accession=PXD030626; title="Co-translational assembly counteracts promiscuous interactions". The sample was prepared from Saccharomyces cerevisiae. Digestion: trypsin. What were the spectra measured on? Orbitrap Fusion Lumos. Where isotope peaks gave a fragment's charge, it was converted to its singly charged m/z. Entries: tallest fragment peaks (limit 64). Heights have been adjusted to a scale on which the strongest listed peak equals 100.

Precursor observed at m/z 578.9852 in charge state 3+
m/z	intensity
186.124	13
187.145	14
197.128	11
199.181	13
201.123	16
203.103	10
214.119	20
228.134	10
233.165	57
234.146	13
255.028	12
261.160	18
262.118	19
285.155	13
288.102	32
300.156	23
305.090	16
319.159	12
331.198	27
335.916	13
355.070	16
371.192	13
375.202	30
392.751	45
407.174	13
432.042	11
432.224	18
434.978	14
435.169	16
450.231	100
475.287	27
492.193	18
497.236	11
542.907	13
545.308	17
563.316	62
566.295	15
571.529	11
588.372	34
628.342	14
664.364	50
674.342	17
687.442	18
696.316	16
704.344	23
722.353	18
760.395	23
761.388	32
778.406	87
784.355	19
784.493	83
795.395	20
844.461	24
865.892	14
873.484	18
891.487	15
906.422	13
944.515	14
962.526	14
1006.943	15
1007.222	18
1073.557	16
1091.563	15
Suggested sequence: IFNVAVEALNTISSTR (confidence 0.99)
Modifications: none | Elemental formula: C76H127N21O25 | Precursor mass error: +1.5 ppm | Bonds covered: 10 of 15 | Precursor neutral mass: 1733.934 Da
Marked peaks: 186.124: internal-NV-CO; 201.123: internal-IS; 214.119: internal-NV; 228.134: internal-LN; 233.165: a2; 261.160: b2; 262.118: internal-FN; 285.155: internal-NVA; 300.156: internal-AVE; 371.192: internal-AVEA; 375.202: b3; 432.224: y4-H2O; 450.231: y4; 545.308: b5; 563.316: y5; 664.364: y6; 760.395: y7-H2O; 761.388: y7-NH3; 778.406: y7; 844.461: b8; 873.484: y8-H2O; 891.487: y8; 944.515: y9-H2O; 962.526: y9; 1073.557: y10-H2O; 1091.563: y10